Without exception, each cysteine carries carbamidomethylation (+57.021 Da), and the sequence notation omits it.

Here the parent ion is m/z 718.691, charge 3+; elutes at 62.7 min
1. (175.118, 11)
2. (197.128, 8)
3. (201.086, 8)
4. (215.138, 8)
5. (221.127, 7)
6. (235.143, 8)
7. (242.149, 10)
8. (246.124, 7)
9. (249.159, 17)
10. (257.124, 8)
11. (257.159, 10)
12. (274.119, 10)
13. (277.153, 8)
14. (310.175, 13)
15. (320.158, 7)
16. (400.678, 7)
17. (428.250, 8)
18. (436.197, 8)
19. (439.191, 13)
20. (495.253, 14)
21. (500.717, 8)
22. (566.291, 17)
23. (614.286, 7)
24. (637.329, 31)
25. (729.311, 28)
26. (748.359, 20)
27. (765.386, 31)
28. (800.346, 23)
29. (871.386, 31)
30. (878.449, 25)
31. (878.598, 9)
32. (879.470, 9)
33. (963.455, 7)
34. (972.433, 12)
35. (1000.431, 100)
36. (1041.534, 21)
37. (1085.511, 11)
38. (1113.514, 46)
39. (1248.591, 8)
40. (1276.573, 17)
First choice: DRNVEDAAELYLQAANAYK - 0.90
Modified residues: none
Elemental formula: C93H144N26O33
Calculated monoisotopic mass: 2153.0389 Da
Share of listed intensity explained: 76%
Bond coverage: 12 of 18
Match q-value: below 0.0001
Protein: Uncharacterized protein (PTTT1_LOCUS22115, A0A8J9T2X3)
Protein's organism: Phaeodactylum tricornutum
Measured neutral mass: 2153.051 Da
Assigned peaks: internal AE at 201.09; internal LQ at 242.15; internal LY-CO at 249.16; internal AAN at 257.12; internal LY at 277.15; y2 at 310.18; b7^2 at 400.68; b8^2 at 436.20; y4 at 495.25; b9^2 at 500.72; y5 at 566.29; b5 at 614.29; y6 at 637.33; b6 at 729.31; y7-NH3 at 748.36; y7 at 765.39; b7 at 800.35; b8 at 871.39; a9 at 972.43; b9 at 1000.43; y9 at 1041.53; a10 at 1085.51; b10 at 1113.51; b11 at 1276.57

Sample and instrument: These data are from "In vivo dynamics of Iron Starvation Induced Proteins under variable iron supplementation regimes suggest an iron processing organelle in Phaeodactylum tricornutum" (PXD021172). The sample material stems from Phaeodactylum tricornutum. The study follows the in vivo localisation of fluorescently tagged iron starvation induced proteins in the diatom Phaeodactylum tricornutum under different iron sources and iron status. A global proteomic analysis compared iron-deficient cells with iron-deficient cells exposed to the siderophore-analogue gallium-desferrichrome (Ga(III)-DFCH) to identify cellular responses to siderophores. Sample conditions: material: cells. The proteins were cleaved with trypsin. Instrument | Q Exactive Plus.